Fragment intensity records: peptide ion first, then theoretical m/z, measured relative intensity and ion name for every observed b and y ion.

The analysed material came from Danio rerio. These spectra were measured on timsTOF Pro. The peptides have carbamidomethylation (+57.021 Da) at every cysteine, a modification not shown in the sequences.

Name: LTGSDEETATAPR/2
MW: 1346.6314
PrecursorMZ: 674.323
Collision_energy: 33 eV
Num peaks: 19
272.160 444 b3
272.172 999 y2
343.209 874 y3
359.193 597 b4
444.257 999 y4
474.219 680 b5
515.294 833 y5
603.262 597 b6
616.341 569 y6
732.305 264 b7
745.384 597 y7
833.352 638 b8
874.427 583 y8
904.389 333 b9
989.453 125 y9
1076.474 527 b11
1076.485 278 y10
1133.507 180 y11
1234.555 555 y12

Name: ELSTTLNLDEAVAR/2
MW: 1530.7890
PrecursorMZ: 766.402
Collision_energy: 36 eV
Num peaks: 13
243.134 519 b2
246.156 413 y2
345.224 999 y3
416.262 559 y4
532.261 320 b5
545.304 506 y5
645.345 879 b6
660.331 306 y6
759.388 679 b7
773.415 519 y7
872.472 133 b8
887.458 320 y8
1000.542 373 y9

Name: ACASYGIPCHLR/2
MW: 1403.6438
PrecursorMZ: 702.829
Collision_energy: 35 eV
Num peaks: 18
232.075 182 b2
288.203 195 y2
303.112 169 b3
390.144 291 b4
425.262 200 y3
553.208 56 b5
585.293 109 y4
610.229 113 b6
682.345 999 y5
723.313 209 b7
795.429 191 y6
820.366 122 b8
852.451 421 y7
980.396 61 b9
1015.514 239 y8
1102.546 87 y9
1117.455 152 b10
1173.583 195 y10

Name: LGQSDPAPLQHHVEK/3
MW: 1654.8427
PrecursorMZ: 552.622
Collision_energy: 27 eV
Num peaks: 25
276.155 338 y2
299.171 88 b3
325.174 371 y5(2+)
375.224 770 y3
386.203 61 b4
389.204 243 y6(2+)
445.746 338 y7(2+)
494.272 817 y8(2+)
501.230 452 b5
512.283 601 y4
529.791 439 y9(2+)
578.317 999 y10(2+)
598.283 142 b6
635.831 486 y11(2+)
649.342 540 y5
669.320 290 b7
679.347 169 y12(2+)
743.376 67 y13(2+)
766.373 74 b8
771.887 635 y14(2+)
777.400 74 y6
890.484 270 y7
987.537 351 y8
1058.574 223 y9
1155.627 88 y10

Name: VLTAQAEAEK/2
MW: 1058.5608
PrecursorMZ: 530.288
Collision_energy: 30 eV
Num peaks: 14
276.155 563 y2
314.207 335 b3
347.193 557 y3
385.245 259 b4
476.235 828 y4
513.303 240 b5
547.272 999 y5
584.340 443 b6
675.331 493 y6
713.383 196 b7
746.368 752 y7
847.416 392 y8
913.463 164 b9
960.500 335 y9

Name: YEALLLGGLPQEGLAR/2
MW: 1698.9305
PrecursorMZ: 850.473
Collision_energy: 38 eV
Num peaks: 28
246.156 7 y2
293.113 149 b2
359.240 20 y3
364.150 572 b3
416.262 38 y4
477.234 246 b4
545.304 12 y5
590.318 306 b5
673.363 8 y6
703.403 183 b6
760.424 37 b7
770.416 747 y7
817.445 99 b8
883.500 36 y8
930.529 63 b9
940.521 281 y9
997.543 999 y10
1027.582 14 b10
1110.627 333 y11
1155.641 2 b11
1223.711 157 y12
1284.683 8 b12
1336.795 26 y13
1341.705 6 b13
1407.832 34 y14
1454.789 19 b14
1525.826 2 b15
1536.874 10 y15

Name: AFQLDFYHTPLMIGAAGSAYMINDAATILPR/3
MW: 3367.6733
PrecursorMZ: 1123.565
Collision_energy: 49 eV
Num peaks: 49
219.113 340 b2
272.172 427 y2
347.171 795 b3
460.255 330 b4
498.340 601 y4
562.264 330 b9(2+)
575.282 504 b5
599.388 659 y5
667.332 737 b11(2+)
670.425 524 y6
689.363 359 y12(2+)
722.351 262 b6
732.853 747 b12(2+)
741.462 650 y7
789.395 999 b13(2+)
796.909 378 y15(2+)
817.905 951 b14(2+)
832.427 466 y16(2+)
853.424 87 b15(2+)
856.489 145 y8
885.414 475 b7
888.943 941 b16(2+)
896.457 252 y18(2+)
917.453 87 b17(2+)
952.999 233 y19(2+)
960.969 369 b18(2+)
970.532 659 y9
996.488 427 b19(2+)
1022.473 126 b8
1078.020 524 b20(2+)
1083.616 213 y10
1123.521 504 b9
1123.587 534 y22(2+)
1143.540 669 b21(2+)
1200.082 281 b22(2+)
1214.656 834 y11
1220.573 184 b10
1257.103 107 b23(2+)
1314.617 320 b24(2+)
1333.658 97 b11
1377.719 233 y12
1385.654 340 b26(2+)
1397.706 136 y26(2+)
1436.178 437 b27(2+)
1448.757 301 y13
1464.698 87 b12
1535.789 87 y14
1577.782 310 b13
1592.810 320 y15

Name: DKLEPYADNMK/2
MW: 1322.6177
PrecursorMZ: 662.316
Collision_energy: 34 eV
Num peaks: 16
244.129 256 b2
278.153 197 y2
357.213 522 b3
392.196 218 y3
486.256 360 b4
507.223 90 y4
578.260 415 y5
583.309 62 b5
741.324 156 y6
746.372 86 b6
817.409 66 b7
838.376 999 y7
932.436 38 b8
967.419 259 y8
1046.479 114 b9
1080.503 190 y9

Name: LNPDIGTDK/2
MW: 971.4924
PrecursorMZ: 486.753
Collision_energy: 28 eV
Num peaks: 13
228.134 140 b2
262.140 100 y2
363.187 165 y3
420.209 487 y4
440.214 100 b4
533.293 526 y5
553.298 47 b5
610.320 86 b6
648.320 451 y6
711.367 175 b7
745.373 999 y7
826.394 86 b8
859.416 154 y8

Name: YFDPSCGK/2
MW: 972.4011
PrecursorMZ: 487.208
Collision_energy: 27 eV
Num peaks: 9
204.134 590 y2
311.139 852 b2
364.165 246 y3
426.166 426 b3
451.197 606 y4
548.250 835 y5
610.251 393 b5
663.277 180 y6
810.345 999 y7

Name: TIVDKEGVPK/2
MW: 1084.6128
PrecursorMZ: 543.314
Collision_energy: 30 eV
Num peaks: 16
215.139 917 b2
244.166 852 y2
314.207 289 b3
343.234 109 y3
400.255 317 y4
429.234 147 b4
529.298 49 y5
557.329 120 b5
657.393 972 y6
686.372 186 b6
743.393 235 b7
772.420 999 y7
842.462 158 b8
871.488 175 y8
939.515 49 b9
984.572 284 y9

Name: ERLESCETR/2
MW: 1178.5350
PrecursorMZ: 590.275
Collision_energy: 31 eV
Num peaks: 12
276.167 999 y2
399.235 155 b3
405.209 672 y3
528.278 723 b4
565.240 603 y4
615.310 517 b5
652.272 999 y5
775.340 568 b6
781.315 344 y6
894.399 740 y7
904.383 792 b7
1005.431 344 b8

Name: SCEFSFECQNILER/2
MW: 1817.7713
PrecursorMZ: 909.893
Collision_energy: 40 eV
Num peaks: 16
304.162 898 y2
377.113 152 b3
417.246 999 y3
524.181 721 b4
530.330 455 y4
611.213 480 b5
644.373 683 y5
758.281 126 b6
772.431 493 y6
887.324 430 b7
932.462 430 y7
1061.504 139 y8
1175.413 278 b9
1208.573 266 y9
1295.605 152 y10
1571.716 114 y12